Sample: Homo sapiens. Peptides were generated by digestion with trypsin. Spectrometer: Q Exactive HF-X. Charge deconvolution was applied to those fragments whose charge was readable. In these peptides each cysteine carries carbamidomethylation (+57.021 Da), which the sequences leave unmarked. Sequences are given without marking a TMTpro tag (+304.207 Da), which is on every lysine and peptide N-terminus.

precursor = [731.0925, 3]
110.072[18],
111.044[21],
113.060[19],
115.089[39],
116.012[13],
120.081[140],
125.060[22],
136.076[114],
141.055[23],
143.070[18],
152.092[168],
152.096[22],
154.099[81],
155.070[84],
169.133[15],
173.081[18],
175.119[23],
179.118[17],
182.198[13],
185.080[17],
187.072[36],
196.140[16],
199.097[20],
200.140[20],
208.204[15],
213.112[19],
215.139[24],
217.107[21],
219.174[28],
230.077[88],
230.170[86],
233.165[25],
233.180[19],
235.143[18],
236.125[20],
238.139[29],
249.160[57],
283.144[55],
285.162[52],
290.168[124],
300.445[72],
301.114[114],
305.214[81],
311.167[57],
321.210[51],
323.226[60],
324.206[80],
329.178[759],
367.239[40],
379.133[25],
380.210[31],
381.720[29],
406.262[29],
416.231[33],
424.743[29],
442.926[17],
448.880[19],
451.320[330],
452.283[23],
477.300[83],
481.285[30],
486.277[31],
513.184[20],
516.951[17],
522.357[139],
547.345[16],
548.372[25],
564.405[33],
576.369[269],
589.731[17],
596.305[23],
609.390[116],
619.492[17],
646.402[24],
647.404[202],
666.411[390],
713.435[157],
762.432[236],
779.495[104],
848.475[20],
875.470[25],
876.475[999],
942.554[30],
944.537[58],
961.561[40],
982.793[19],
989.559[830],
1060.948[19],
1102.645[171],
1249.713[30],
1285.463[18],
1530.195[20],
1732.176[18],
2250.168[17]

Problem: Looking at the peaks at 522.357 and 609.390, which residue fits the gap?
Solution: The gap equals 87.033 and corresponds to serine (S), which has a residue mass of 87.032.

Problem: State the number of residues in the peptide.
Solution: The peptide is 15 residues long.

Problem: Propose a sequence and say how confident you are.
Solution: TAVADNLLFYLGSAK
How sure: 99%

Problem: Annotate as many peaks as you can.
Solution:
120.081	imm(F)
136.076	imm(Y)
187.072	int(AD)
230.077	int(DN)
301.114	int(ADN)
305.214	intact tag
406.262	b1
451.320	y1
477.300	b2
522.357	y2
548.372	a3
576.369	b3
609.390	y3
647.404	b4
666.411	y4
762.432	b5
779.495	y5
848.475	a6
876.475	b6
942.554	y6
961.561	a7
989.559	b7
1102.645	b8
1249.713	b9